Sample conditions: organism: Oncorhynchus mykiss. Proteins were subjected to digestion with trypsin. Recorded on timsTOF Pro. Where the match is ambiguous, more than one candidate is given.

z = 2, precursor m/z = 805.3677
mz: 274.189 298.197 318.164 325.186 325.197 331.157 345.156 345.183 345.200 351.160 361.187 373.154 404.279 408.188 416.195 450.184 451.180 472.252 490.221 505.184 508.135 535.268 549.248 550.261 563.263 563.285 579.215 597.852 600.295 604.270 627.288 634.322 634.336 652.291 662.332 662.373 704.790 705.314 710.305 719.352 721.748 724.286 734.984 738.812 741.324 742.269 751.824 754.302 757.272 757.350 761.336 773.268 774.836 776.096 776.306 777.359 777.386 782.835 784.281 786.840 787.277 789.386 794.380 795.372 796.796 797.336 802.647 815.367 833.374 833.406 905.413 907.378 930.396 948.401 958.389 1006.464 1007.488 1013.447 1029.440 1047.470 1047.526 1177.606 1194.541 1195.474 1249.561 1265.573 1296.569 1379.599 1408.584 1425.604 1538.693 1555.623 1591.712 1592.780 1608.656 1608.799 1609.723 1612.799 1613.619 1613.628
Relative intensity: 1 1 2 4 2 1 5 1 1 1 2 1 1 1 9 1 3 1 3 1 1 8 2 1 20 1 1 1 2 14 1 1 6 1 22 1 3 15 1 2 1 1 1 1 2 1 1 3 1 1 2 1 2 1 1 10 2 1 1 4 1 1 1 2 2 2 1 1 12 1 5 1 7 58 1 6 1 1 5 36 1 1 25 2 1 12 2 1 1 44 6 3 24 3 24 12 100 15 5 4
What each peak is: y3 +EGR 361.187, y4 +E 490.221, y5 +N 604.270, y6 +T 705.314, y7 +Q 833.374, y8 +D 948.401, y9 +V 1047.470, y10 +F 1194.541, y11 +A 1265.573, y12 +C(cam) 1425.604, y13 +L 1538.693, b3 +ALC(cam) 345.156, b4 +A 416.195, b5 +F 563.263, b6 +V 662.332, b7 +D 777.359, b8 +Q 905.413, b9 +T 1006.464, b11 +NE 1249.561, y7-H2O 815.367, y7-H2O 2+ 408.188, y8-H2O 930.396, y12-NH3 1408.584, y12-NH3 2+ 704.790, y13-NH3 2+ 761.336, a5 535.268, a6 634.336, precursor 1609.723
Match: ALC(cam)AFVDQTNEEGR
Assignment confidence: almost certain, 99%
Calculated mass: 1608.7202 Da | Matched intensity: 70% | Cleavages seen: 11 of 13 | Residues whose order the peaks leave open: E12-R14